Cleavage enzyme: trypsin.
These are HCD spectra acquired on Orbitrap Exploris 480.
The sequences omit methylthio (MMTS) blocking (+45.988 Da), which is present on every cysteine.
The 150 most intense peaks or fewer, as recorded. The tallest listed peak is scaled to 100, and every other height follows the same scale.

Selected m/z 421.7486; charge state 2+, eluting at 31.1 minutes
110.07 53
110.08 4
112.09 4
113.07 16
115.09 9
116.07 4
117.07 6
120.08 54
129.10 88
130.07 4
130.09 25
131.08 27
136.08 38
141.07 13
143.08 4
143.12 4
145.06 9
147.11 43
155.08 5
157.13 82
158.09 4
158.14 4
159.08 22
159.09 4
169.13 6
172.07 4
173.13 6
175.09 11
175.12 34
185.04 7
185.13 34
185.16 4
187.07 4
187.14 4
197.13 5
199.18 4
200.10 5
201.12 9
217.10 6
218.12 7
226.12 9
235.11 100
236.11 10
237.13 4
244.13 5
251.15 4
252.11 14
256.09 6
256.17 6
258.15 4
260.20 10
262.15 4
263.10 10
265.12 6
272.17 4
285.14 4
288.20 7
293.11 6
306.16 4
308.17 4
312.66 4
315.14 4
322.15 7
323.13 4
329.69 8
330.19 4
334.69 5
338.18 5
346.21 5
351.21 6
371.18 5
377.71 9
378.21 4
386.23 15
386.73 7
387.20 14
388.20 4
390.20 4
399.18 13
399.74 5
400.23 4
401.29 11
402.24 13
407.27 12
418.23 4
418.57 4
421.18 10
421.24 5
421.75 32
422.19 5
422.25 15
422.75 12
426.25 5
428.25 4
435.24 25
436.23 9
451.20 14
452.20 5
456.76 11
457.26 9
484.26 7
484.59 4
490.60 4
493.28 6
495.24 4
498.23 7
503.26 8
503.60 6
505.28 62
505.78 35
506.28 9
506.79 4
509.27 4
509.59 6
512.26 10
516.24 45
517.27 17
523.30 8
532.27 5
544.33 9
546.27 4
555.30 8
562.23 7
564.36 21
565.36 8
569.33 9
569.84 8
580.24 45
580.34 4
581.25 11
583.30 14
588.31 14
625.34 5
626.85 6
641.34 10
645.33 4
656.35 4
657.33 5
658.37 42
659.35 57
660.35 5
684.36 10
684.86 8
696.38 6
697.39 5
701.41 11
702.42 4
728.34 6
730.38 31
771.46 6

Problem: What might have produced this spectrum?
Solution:
1) ALNHFLK (near certain, 99%)

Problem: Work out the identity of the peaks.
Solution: [(110.07, "Imm-H"), (120.08, "Imm-F"), (129.10, "y1-H2O"), (130.09, "y1-NH3"), (147.11, "y1"), (157.13, "a2"), (158.14, "a2 13C"), (185.13, "b2"), (260.20, "y2"), (329.69, "y5++"), (330.19, "y5++ 13C"), (377.71, "y6-NH3++"), (378.21, "y6-NH3++ 13C"), (386.23, "y6++"), (386.73, "y6++ 13C"), (399.18, "int. NHF"), (407.27, "y3"), (418.23, "b4-H2O"), (421.75, "precursor++"), (422.25, "precursor++ 13C"), (422.75, "precursor++ 13C2"), (436.23, "b4"), (512.26, "int. LNHF"), (544.33, "y4"), (555.30, "a5"), (583.30, "b5"), (641.34, "y5-NH3"), (658.37, "y5"), (696.38, "b6"), (697.39, "b6 13C"), (771.46, "y6")]

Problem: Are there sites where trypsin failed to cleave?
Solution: No missed sites.

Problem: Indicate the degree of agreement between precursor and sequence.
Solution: Against the calculated m/z of 421.7478, the error is +1.9 ppm.

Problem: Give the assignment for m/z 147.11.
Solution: m/z 147.11 represents y1, namely the last residue (K), charge 1+.

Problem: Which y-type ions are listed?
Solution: y1, y2, y3, y4, y5 and y6.